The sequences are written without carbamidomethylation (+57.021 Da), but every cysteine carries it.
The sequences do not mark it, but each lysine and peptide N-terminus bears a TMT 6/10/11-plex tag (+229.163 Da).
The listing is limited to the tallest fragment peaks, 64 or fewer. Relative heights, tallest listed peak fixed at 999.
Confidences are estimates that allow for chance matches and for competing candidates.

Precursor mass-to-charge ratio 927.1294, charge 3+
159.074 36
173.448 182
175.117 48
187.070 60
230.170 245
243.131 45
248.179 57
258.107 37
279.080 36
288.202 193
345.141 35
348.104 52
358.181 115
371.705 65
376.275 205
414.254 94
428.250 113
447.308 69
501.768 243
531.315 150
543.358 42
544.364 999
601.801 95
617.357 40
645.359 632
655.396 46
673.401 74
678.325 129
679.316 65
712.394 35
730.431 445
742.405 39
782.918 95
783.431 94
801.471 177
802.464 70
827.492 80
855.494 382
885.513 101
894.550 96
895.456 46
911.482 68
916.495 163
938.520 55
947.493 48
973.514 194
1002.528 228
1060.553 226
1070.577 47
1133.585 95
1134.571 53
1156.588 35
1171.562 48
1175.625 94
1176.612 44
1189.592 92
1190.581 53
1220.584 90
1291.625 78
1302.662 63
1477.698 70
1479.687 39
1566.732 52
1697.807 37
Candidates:
1) MGINPIM[+15.9949]MSAGELESGN[+0.9840]AGEPAK	99%
Elemental formula: C111[13C]8H197N27[15N]2O40S3; Theoretical neutral mass: 2778.3644 Da; Share of listed intensity explained: 66%; Backbone bonds with an ion: 19 of 22; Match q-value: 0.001; Precursor neutral mass: 2778.366 Da
Marked peaks:
* 376.275 = y1 +K
* 447.308 = y2 +A
* 544.364 = y3 +P
* 673.401 = y4 +E
* 730.431 = y5 +G
* 801.471 = y6 +A
* 916.495 = y7 +N[+0.9840]
* 973.514 = y8 +G
* 1060.553 = y9 +S
* 1189.592 = y10 +E
* 1302.662 = y11 +L
* 531.315 = b3 +MGI
* 645.359 = b4 +N
* 742.405 = b5 +P
* 855.494 = b6 +I
* 1002.528 = b7 +M[+15.9949]
* 1133.585 = b8 +M
* 1220.584 = b9 +S
* 1291.625 = b10 +A
* 1477.698 = b12 +GE
* 655.396 = y4-H2O
* 1171.562 = y10-H2O
* 159.074 = SA internal
* 187.070 = GE internal
* 243.131 = EL internal
* 258.107 = AGE internal
* 345.141 = SAGE internal
* 358.181 = PIM[+15.9949] internal
* 230.170 = tag ion

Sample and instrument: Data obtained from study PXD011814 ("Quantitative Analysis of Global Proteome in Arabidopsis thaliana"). Taxon: Arabidopsis thaliana. Experimental condition: material: seedling. Cleavage enzyme: trypsin. The spectra come from Q Exactive, and fragmentation was by HCD.